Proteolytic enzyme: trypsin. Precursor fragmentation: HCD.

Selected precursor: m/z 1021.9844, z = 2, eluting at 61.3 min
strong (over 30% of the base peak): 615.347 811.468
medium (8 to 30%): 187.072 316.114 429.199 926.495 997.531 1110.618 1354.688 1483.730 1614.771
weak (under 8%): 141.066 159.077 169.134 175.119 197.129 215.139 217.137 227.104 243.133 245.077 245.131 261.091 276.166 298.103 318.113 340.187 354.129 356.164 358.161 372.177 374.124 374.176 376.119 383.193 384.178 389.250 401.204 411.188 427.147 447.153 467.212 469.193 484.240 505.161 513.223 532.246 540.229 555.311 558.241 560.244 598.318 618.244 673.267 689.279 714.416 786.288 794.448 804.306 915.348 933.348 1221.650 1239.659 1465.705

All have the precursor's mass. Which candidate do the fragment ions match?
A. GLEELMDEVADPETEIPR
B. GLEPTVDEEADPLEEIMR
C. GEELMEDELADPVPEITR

Answer: C
In terms of matched b and y ions, the counts are 4 for A, 1 for B and 20 for C.

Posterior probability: 99%
Ions assigned: {"159.077": "a2+", "169.134": "internal PV-CO", "175.119": "y1+", "187.072": "b2+", "197.129": "internal PV", "215.139": "internal IT", "217.137": "internal LM-CO", "227.104": "internal PE", "243.133": "internal EL", "245.077": "internal ED", "245.131": "internal LM", "261.091": "internal ME", "276.166": "y2+", "298.103": "b3-H2O+", "316.114": "b3+", "340.187": "internal PEI", "356.164": "internal ELM-H2O", "358.161": "internal DEL", "372.177": "internal EEL", "374.176": "internal ELM", "376.119": "internal MED", "383.193": "internal ADPV", "389.250": "y3+", "401.204": "a4+", "411.188": "b4-H2O+", "429.199": "b4+", "505.161": "internal MEDE", "532.246": "a5+", "560.244": "b5+", "598.318": "y5-NH3+", "615.347": "y5+", "689.279": "b6+", "714.416": "y6+", "794.448": "y7-NH3+", "804.306": "b7+", "811.468": "y7+", "915.348": "b8-H2O+", "926.495": "y8+", "933.348": "b8+", "997.531": "y9+", "1110.618": "y10+", "1221.650": "y11-H2O+", "1239.659": "y11+", "1354.688": "y12+", "1465.705": "y13-H2O+", "1483.730": "y13+", "1614.771": "y14+"}